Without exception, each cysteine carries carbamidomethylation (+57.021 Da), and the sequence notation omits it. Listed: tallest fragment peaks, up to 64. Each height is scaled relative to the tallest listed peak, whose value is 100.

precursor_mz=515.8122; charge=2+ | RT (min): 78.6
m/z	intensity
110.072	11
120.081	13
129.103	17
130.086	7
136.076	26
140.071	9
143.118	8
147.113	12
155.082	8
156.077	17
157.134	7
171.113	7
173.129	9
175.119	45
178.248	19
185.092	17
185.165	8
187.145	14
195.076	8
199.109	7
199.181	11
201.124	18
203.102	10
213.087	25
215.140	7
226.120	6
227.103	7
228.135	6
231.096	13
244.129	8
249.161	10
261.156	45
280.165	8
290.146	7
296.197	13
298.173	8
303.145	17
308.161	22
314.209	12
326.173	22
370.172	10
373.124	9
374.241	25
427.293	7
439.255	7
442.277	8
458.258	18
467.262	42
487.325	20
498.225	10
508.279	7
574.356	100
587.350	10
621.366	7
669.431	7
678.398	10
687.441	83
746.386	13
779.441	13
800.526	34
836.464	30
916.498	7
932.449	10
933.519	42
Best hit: ETILSLINK
Confidence in the match: 99%
Lower-ranked matches: nothing close
Modified residues: none
Elemental formula: C46H83N11O15
Calculated monoisotopic mass: 1029.6070 Da
Error: +2.7 ppm
Matched intensity: 43%
Neutral mass: 1029.610 Da
Order not shown by the fragments: E1-T2
Peak labels:
m/z 129.103: y1-H2O
m/z 130.086: y1-NH3
m/z 147.113: y1
m/z 203.102: a2
m/z 213.087: b2-H2O
m/z 231.096: b2
m/z 244.129: y2-NH3
m/z 261.156: y2
m/z 296.197: int ILS-H2O
m/z 314.209: int ILS
m/z 326.173: b3-H2O
m/z 374.241: y3
m/z 427.293: int ILSL
m/z 439.255: b4-H2O
m/z 487.325: y4
m/z 574.356: y5
m/z 669.431: y6-H2O
m/z 687.441: y6
m/z 800.526: y7

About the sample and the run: Sample organism: Moorella thermoacetica ATCC 39073. Conditions of this sample: strain: ATCC 39073. Proteins were cut into peptides with trypsin. Instrument: Orbitrap Fusion Lumos; fragmentation: HCD.